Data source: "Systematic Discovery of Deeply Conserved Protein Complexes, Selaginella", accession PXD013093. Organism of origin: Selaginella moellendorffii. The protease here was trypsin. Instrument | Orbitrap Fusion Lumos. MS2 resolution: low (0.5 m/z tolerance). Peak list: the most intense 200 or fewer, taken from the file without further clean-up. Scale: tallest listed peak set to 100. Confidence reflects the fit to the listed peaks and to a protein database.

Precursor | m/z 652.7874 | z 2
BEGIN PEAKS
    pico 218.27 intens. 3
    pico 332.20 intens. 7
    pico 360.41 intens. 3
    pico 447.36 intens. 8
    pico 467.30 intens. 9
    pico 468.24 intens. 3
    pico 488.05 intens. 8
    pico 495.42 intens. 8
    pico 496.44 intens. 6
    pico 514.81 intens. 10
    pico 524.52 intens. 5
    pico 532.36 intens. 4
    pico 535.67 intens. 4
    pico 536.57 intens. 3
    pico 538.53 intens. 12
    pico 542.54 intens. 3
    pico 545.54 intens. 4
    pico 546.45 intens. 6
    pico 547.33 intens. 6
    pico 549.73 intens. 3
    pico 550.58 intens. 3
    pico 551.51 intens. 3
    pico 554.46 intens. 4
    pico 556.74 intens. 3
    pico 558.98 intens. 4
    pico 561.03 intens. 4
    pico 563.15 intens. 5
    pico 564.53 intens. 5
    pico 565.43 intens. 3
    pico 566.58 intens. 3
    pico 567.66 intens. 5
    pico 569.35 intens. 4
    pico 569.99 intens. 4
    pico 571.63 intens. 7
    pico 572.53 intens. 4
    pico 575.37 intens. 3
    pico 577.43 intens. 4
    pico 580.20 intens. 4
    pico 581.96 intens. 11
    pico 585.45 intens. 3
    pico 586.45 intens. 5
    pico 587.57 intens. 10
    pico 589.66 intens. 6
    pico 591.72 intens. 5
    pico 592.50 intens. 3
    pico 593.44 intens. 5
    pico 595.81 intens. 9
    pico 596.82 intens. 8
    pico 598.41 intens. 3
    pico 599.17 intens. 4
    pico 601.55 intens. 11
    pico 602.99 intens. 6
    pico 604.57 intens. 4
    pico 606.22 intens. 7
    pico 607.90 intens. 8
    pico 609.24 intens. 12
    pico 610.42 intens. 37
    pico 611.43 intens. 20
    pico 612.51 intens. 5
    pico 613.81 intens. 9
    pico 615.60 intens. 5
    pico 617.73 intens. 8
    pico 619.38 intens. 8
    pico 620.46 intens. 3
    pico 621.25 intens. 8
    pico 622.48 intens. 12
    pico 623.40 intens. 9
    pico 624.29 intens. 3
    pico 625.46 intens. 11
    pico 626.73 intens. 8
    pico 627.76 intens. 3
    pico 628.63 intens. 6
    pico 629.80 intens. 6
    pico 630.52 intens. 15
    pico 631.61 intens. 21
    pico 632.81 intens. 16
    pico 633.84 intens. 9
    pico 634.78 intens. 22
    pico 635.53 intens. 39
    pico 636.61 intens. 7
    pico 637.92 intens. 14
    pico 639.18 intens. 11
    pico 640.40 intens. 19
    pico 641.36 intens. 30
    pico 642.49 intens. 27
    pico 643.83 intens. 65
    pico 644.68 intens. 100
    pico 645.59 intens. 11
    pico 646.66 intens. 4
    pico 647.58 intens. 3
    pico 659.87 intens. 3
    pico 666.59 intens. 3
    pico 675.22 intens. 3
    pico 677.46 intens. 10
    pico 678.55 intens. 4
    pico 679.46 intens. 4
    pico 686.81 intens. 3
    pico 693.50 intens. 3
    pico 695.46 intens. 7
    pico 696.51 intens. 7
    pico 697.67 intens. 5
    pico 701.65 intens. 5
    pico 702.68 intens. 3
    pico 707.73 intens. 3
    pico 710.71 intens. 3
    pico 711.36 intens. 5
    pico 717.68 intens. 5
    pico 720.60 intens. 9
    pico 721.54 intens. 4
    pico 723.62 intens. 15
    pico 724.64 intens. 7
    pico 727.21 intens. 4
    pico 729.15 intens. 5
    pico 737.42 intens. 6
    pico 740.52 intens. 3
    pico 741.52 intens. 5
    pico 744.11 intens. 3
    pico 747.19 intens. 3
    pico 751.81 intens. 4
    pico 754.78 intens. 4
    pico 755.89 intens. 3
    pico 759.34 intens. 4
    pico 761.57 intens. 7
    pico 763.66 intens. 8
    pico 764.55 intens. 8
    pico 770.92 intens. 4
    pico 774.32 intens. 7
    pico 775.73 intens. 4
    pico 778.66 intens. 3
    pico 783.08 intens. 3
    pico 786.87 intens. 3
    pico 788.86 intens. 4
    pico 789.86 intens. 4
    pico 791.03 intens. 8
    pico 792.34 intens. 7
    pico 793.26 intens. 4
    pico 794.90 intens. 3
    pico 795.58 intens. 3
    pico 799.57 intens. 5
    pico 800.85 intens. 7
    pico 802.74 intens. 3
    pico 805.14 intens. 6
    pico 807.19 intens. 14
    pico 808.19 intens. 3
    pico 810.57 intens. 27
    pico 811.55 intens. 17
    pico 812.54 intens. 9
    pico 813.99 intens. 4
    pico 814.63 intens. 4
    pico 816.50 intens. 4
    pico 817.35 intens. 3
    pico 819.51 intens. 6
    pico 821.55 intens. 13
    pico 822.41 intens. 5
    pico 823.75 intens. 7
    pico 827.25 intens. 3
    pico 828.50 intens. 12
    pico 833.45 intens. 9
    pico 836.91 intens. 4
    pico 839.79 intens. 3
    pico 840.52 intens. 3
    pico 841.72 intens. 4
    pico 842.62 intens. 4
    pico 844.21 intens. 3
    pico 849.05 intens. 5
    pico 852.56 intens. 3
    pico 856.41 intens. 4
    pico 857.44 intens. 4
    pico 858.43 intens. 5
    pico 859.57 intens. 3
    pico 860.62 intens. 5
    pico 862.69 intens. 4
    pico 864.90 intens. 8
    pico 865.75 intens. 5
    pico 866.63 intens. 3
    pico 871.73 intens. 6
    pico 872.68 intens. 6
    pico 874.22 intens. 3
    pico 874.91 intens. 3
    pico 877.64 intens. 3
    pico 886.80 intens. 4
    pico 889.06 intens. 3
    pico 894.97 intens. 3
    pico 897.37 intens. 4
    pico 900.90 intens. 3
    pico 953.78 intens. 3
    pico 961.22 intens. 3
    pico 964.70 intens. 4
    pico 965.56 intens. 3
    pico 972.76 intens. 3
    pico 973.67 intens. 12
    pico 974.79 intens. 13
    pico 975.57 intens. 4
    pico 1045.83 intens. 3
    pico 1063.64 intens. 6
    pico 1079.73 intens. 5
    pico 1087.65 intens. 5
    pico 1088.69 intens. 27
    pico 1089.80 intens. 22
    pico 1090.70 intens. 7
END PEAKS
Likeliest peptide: SEDYSIYNDAK
Reliability: very strong
Runners-up: none close
Theoretical neutral mass: 1303.5568 Da
Mass error: +2.6 ppm
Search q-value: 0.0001
Precursor neutral mass: 1303.560 Da
Order taken from the database: S1-E2, N8-D9, A10-K11
Peak assignments:
447.36  y4
467.30  a4
495.42  b4
610.42  y5
643.83  precursor-H2O^2+
677.46  b6-H2O
678.55  b6-H2O isotope
695.46  b6
723.62  y6
724.64  y6 isotope
810.57  y7
811.55  y7 isotope
840.52  b7-H2O
973.67  y8
1087.65  b9
1088.69  y9
1089.80  y9 isotope